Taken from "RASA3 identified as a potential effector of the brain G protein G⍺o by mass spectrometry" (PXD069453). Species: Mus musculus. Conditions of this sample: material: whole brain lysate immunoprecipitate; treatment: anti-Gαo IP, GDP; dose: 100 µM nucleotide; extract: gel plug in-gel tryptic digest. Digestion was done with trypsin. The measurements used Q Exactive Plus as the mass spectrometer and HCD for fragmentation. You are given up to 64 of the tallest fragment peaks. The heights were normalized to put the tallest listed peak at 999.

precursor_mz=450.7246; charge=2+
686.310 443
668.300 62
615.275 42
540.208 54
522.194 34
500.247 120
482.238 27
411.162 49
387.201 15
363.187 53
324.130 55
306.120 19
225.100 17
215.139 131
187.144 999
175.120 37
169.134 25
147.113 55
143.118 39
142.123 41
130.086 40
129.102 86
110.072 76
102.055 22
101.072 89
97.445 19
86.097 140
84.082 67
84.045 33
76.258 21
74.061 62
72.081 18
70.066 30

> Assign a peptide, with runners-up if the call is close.
TIADHSEK, 99%

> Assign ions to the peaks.
a1 74.061, E-H2O immonium 84.045, K-NH3 immonium 84.082, L/I immonium 86.097, E immonium 102.055, H immonium 110.072, y1-H2O 129.102, y1-NH3 130.086, y1 147.113, a2 187.144, b2 215.139, internal HS 225.100, internal ADH 324.130, y3 363.187, internal ADHS 411.162, y4-H2O 482.238, y4 500.247, y5 615.275, y6-H2O 668.300, y6 686.310

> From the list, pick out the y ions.
y1, y3, y4, y5 and y6.

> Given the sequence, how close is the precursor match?
The m/z should be 450.7247 in theory, so the error is -0.2 ppm.